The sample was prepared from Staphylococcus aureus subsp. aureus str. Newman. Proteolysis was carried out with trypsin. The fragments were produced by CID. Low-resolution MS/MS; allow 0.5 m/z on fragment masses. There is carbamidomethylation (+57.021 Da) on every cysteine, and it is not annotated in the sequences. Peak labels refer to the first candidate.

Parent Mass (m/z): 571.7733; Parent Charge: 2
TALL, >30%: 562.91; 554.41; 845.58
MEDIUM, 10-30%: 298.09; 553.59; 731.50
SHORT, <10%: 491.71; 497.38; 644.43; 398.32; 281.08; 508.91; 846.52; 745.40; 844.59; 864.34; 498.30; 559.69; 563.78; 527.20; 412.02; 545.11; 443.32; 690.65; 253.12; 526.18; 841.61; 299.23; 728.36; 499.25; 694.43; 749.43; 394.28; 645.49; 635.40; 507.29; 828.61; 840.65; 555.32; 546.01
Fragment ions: 298.09 b2 | 299.23 y2 | 394.28 b3-H2O | 398.32 y3 | 491.71 y8(2+) | 497.38 y4 | 498.30 y4 isotope | 499.25 b4 | 562.91 precursor-H2O(2+) | 644.43 y5 | 645.49 y5 isotope | 728.36 b6-NH3 | 731.50 y6 | 745.40 b6 | 844.59 b7 | 845.58 y7 | 846.52 y7 isotope
Putative IDs:
1. CHNSFVVNR[Label:13C(6)15N(4)], confident
Modified residues: a heavy SILAC label on R9
Monoisotopic mass: 1141.5326 Da
Matched intensity: 66%
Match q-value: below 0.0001